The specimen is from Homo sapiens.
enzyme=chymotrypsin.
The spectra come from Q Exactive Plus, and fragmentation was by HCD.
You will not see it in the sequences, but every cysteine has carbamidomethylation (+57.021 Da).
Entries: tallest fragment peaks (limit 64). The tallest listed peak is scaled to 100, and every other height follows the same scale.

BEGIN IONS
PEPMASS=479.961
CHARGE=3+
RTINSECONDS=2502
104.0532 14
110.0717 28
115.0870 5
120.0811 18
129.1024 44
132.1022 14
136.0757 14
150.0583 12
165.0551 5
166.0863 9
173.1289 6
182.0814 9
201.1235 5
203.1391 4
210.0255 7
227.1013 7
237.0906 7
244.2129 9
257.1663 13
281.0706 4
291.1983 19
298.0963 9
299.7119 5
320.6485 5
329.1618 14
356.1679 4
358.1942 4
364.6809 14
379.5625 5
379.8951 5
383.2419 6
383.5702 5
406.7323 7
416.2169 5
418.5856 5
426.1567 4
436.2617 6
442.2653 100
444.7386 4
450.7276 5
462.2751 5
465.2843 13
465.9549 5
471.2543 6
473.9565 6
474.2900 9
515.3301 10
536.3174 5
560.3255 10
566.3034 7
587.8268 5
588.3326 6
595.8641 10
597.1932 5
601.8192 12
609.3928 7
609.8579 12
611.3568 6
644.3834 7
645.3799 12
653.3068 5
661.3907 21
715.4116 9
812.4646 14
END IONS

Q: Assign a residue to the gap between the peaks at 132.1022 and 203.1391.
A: That is a gap of 71.0369, so it matches alanine (A) (residue mass 71.0371).

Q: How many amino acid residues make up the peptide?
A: The peptide is 13 residues long.

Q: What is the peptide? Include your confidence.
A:
- VTRRIPAEGRVAL, probability 99%

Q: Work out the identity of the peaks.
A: 132.1022 y1 | 173.1289 a2 | 201.1235 b2 | 203.1391 y2 | 257.1663 b4^2 | 406.7323 y8^2 | 462.2751 b8^2 | 473.9565 precursor-H2O^3 | 474.2900 precursor-H2O^3 13C | 515.3301 y5 | 560.3255 b10-NH3^2 | 609.8579 b11-NH3^2 | 645.3799 b12-NH3^2 | 661.3907 y12-NH3^2 | 715.4116 y7 | 812.4646 y8